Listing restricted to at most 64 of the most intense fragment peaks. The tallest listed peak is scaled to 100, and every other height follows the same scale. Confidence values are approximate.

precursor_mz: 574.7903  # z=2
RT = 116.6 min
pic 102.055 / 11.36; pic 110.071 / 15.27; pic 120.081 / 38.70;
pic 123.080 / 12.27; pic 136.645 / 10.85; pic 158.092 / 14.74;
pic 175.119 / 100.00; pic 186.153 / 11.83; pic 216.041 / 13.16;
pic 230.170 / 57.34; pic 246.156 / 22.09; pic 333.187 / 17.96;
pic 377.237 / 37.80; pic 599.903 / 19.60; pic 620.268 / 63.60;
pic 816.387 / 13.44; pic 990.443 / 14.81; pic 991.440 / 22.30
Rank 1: [TMT6plex]-FY[Phospho]PVSAR (high)
Mods: a TMT 6/10/11-plex tag on the N-terminus and phosphorylation on Y2 | Molecular formula: C48[13C]4H79N11[15N]O15P | Calculated monoisotopic mass: 1147.5630 Da | Mass error: +2.6 ppm | Intensity explained: 76% | Bonds covered: 5 of 6 | Protein: V-type proton ATPase subunit S1 (Atp6ap1, Q9R1Q9) | Protein positions: 325-331 | Protein's organism: Mus musculus | Observed mass: 1147.566 Da | Order not shown by the fragments: P3-V4
Explained peaks: 120.081: Imm-F, 158.092: y1-NH3+, 175.119: y1+, 216.041: Imm-Y(ph), 230.170: cleaved tag, 246.156: y2+, 333.187: y3+, 377.237: b1+, 620.268: b2+, 816.387: b4+

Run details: The sample was sourced from Mus musculus. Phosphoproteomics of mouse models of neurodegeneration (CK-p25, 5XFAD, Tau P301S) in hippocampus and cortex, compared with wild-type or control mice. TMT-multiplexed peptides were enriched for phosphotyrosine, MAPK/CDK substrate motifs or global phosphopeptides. The sample: method: TMT labelled, phosphopeptide enrichment, LC-MS/MS; extract: phosphotyrosine enrichment. Proteins were cut into peptides with trypsin. Precursors were fragmented using HCD.